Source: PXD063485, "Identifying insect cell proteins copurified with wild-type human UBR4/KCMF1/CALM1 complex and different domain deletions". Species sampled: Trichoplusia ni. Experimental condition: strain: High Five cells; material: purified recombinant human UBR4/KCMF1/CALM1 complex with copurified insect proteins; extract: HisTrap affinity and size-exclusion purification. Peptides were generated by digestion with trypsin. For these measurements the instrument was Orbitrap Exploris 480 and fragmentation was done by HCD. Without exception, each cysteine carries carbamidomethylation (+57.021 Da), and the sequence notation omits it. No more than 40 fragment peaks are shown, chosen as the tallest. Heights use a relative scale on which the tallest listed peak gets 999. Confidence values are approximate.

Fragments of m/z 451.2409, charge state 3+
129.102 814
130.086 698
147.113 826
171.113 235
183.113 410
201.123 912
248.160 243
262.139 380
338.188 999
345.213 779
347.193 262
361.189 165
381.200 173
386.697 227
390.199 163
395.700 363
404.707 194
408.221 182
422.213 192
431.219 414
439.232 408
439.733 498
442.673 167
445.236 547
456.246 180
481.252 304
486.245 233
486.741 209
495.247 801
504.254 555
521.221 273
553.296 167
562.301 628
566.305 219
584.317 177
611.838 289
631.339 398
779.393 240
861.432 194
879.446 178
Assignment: EVQRAHSAQPTK [0.99]
Modified residues: none
Theoretical neutral mass: 1350.7004 Da
Error: +0.3 ppm
Backbone bonds with an ion: 9 of 11
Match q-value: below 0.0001
Source protein: Mortality factor 4-like protein 1 (LOC113503616, A0A7E5WM95)
Protein positions: 88-99
Organism: Trichoplusia ni
Precursor neutral mass: 1350.701 Da
Marked peaks:
y1: 147.113
y2: 248.160
y3: 345.213
y6: 631.339
y10(2+): 562.301
y11(2+): 611.838
b5: 584.317
b6(2+): 361.189
b7(2+): 404.707
b8: 879.446
b9(2+): 504.254
y1-H2O: 129.102
y1-NH3: 130.086
y4-NH3: 456.246
y10-H2O(2+): 553.296
b5-H2O: 566.305
b7-H2O(2+): 395.700
b8-H2O: 861.432
b8-H2O(2+): 431.219
b9-H2O(2+): 495.247
a2: 201.123
precursor-H2O(3+): 445.236